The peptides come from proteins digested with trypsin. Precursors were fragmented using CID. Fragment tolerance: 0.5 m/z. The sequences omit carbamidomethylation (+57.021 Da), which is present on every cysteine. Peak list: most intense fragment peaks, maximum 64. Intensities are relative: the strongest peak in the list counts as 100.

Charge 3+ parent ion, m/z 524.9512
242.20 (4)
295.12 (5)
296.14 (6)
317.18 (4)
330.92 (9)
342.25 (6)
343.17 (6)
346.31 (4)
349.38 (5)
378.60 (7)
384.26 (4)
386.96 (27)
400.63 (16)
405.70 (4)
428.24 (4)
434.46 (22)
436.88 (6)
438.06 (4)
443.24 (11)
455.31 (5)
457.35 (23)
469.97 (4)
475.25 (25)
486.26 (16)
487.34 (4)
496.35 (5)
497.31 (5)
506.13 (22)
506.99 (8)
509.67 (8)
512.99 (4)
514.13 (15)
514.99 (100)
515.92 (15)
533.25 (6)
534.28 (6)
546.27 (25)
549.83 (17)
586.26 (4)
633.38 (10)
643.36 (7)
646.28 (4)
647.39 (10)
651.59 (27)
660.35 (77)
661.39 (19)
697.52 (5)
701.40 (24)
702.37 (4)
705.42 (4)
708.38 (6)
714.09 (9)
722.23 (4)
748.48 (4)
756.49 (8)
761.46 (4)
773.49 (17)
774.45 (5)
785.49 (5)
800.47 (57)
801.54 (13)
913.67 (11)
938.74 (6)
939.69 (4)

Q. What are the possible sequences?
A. KGGVIMDVINAEQAK
Assignment confidence: 0.99

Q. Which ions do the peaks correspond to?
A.
mz,ion
330.92,y6++
342.25,b4
346.31,y3
400.63,b8++
436.88,y8++
455.31,b5
457.35,b9++ or y4-H2O
475.25,y4
546.27,y5
549.83,b11++
643.36,y6-NH3
660.35,y6
661.39,y6 iso1
701.40,b7
702.37,b7 iso1
714.09,b14++ or y14-H2O++
773.49,y7
774.45,y7 iso1
800.47,b8
801.54,b8 iso1
913.67,b9

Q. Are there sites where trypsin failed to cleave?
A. 1, after K1.

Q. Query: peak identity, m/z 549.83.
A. The identity of the m/z 549.83 peak is b11++: the first 11 residues (KGGVIMDVINA), charge 2+.

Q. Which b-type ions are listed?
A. b4, b5, b7, b8, b9 and b11.

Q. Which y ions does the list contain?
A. y3, y4, y5, y6, y7 and y8.